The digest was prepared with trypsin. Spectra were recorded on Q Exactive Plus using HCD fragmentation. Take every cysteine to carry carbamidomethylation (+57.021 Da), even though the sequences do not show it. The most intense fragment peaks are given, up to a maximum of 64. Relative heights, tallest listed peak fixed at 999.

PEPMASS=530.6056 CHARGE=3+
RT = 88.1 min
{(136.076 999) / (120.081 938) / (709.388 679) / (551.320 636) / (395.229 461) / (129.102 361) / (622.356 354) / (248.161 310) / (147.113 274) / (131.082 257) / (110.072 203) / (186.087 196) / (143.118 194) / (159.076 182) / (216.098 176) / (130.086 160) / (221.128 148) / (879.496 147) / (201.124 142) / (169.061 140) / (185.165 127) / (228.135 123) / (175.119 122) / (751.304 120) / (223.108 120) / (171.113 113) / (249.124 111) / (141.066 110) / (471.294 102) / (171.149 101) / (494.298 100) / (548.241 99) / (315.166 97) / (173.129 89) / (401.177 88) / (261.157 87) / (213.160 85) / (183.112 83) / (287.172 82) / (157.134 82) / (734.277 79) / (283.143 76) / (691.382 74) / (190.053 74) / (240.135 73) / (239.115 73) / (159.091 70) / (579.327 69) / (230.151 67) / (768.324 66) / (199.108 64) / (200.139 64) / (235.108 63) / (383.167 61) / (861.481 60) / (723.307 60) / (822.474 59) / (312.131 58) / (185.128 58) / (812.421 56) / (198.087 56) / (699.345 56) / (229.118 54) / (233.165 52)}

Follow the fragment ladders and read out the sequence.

Neutral precursor mass: 1588.795 Da, from m/z 530.6056 at charge 3+.

Beginning at water plus a proton (19.018), read the y ions from the C-terminus:
y1 147.113: +128.095 = K
y2 248.161: +101.048 = T
y3 395.229: +147.068 = F
y4 494.298: +99.069 = V
y5 551.320: +57.022 = G
y6 622.356: +71.036 = A
y7 709.388: +87.032 = S
y8 822.474: +113.086 = L/I
y9 879.496: +57.022 = G
Gap between the last y ion and the whole peptide (MH+): 710.31 = a gap, not read here

b series, N-terminal end first, starting from the mass of a proton (1.007):
b2 186.087: +185.080 = a gap that fits A + N, or G + Q (order open)
b4 401.177: +215.090 = a gap that fits N + T, or Q + S (order open)
b5 548.241: +147.064 = F
b7 768.324: +220.083 = a gap that fits G + Y (order open)

Given the precursor mass, the b ion at 548.241 and the y ion at 879.496 break bonds that are 163.07 apart: Y

Partial sequence: <gap 185.080><gap 215.090>FYGLSAGVFTK. L is written for L/I.

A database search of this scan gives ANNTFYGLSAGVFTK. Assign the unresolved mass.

185.080 = AN (calculated 185.080)
215.090 = NT (calculated 215.091)
Calculated mass 1588.789 Da; observed 1588.795 Da.

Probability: 99%
Peak labels:
y1	147.113
y2	248.161
y3	395.229
y4	494.298
y5	551.320
y6	622.356
y7	709.388
y8	822.474
y9	879.496
b2	186.087
b4	401.177
b5	548.241
b7	768.324
y1-H2O	129.102
y1-NH3	130.086
y2-H2O	230.151
y7-H2O	691.382
y9-H2O	861.481
b2-NH3	169.061
b4-H2O	383.167
b7-NH3	751.304
internal SA-CO	131.082
internal SA-H2O	141.066
internal GL-CO	143.118
internal SA	159.076
internal GL	171.113
internal LS-CO	173.129
internal LS-H2O	183.112
internal NT-H2O	198.087
internal LS	201.124
internal NT	216.098
internal TF-CO	221.128
internal AGV	228.135
internal TF	249.124
internal SAGV	315.166
immonium F	120.081
immonium Y	136.076